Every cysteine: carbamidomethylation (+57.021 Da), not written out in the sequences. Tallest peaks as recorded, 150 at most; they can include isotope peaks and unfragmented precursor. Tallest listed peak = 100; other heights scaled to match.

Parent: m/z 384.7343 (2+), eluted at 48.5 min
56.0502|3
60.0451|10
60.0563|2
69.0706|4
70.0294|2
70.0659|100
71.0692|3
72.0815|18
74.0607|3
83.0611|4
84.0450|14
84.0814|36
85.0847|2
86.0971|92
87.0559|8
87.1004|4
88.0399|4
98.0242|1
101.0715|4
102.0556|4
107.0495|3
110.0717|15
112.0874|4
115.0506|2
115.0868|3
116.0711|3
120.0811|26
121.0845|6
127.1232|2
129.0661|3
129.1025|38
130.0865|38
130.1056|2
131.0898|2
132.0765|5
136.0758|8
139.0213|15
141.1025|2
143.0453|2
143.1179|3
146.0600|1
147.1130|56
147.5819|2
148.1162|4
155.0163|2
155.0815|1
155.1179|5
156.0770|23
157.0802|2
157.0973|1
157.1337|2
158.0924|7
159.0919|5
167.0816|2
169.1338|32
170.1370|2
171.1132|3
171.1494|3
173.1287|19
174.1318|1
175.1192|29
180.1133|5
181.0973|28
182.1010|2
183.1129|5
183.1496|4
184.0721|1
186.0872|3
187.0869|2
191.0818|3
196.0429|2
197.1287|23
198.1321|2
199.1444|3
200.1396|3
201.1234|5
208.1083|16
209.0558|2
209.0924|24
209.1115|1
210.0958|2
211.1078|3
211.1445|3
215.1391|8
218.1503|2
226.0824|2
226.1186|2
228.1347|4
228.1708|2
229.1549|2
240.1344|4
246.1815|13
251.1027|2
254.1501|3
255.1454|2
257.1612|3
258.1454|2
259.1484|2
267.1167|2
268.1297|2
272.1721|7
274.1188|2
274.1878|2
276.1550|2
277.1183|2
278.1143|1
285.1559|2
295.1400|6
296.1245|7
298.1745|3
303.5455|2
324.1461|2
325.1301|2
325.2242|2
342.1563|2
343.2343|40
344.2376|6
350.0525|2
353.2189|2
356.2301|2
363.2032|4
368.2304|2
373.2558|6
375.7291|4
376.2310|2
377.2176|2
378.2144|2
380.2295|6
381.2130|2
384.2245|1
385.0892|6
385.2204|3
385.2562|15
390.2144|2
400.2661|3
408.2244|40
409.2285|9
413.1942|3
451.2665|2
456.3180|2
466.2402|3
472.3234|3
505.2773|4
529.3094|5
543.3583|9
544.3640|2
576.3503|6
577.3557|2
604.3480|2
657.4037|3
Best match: QPSLPVK
Confidence in the match: highly likely, 95%
Other candidates: none
Modifications: none
Elemental formula: C35H61N9O10
Calculated mass: 767.4541 Da
Measured neutral mass: 767.454 Da
Interpreted peaks: immonium S (60.0451); immonium P (70.0659); immonium P isotope (71.0692); immonium V (72.0815); immonium Q-17 (84.0450); immonium K-17 (84.0814); immonium K-17 isotope (85.0847); immonium L/I (86.0971); immonium L/I isotope (87.1004); a1 (101.0715); y1-18 (129.1025); y1-17 (130.0865); y1-18 isotope (130.1056); y1-17 isotope (131.0898); y1 (147.1130); y1 isotope (148.1162); int. PV-28 (169.1338); int. PV-28 isotope (170.1370); int. SL-28 (173.1287); int. SL-28 isotope (174.1318); int. SL-18 (183.1129); int. LP-28 (183.1496); int. PV (197.1287); int. PV isotope (198.1321); int. SL (201.1234); b2-18 (208.1083); b2-17 (209.0924); b2-18 isotope (209.1115); b2-17 isotope (210.0958); int. LP (211.1445); b2 (226.1186); y2-18 (228.1708); y2-17 (229.1549); y2 (246.1815); a3 (285.1559); b3-18 (295.1400); b3-17 (296.1245); int. PSL (298.1745); y3-18 (325.2242); y3 (343.2343); y3 isotope (344.2376); prec-18^2+ (375.7291); prec-18^2+ isotope (376.2310); b4-18 (408.2244); b4-18 isotope (409.2285); y4 (456.3180); b5-18 (505.2773); b6-18 (604.3480)

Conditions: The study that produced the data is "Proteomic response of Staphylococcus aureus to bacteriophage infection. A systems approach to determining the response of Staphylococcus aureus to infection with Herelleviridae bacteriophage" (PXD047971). The sample derives from Staphylococcus aureus. Sample conditions: strain: SA191REV (sequence type 239); material: cells; medium: LB. The digesting enzyme was trypsin. The mass spectrometer was Q Exactive HF.